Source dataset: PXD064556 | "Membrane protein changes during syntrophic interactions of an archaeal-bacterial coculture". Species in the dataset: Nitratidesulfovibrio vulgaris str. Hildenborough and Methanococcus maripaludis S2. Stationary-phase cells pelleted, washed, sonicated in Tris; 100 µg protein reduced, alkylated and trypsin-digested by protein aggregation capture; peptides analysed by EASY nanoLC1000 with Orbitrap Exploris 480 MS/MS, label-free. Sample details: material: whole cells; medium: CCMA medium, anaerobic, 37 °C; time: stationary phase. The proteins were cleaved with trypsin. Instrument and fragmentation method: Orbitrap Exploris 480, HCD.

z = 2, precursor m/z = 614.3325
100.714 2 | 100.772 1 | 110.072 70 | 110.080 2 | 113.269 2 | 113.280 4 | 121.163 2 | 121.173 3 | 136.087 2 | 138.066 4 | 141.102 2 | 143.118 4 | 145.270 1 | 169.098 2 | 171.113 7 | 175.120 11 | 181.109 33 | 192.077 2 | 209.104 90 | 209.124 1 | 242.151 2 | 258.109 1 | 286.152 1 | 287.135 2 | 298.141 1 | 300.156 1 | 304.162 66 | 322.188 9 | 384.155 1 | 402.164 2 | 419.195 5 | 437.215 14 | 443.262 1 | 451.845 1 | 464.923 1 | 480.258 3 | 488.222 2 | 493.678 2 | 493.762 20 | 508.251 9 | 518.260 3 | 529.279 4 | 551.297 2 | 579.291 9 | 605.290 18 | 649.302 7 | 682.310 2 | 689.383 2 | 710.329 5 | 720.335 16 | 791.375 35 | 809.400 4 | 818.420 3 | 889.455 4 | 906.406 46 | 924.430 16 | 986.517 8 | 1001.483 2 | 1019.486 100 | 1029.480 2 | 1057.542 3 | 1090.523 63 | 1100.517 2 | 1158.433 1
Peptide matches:
* AVAPAEEVVNTK, probability 90%
Chemical formula: C53H90N14O19
Theoretical neutral mass: 1226.6507 Da
Error: -0.2 ppm
Explained intensity: 8%
Protein's organism: Nitratidesulfovibrio vulgaris
Labelled peaks:
  143.118 a2
  171.113 b2
  242.151 b3
  443.262 y4-H2O
  493.762 y9++
  529.279 y10++
  689.383 y6
  818.420 y7
  889.455 y8
  986.517 y9
  1057.542 y10
Looks chimeric with: HALDAAMVDER (2+), giving y1 175.120, b2 209.104, y2 304.162, b3 322.188, b4 437.215, b5 508.251, y4 518.260, b6 579.291, y5 649.302, b7 710.329, y6 720.335, y7 791.375, b8 809.400, b9 924.430, y9 1019.486, y10 1090.523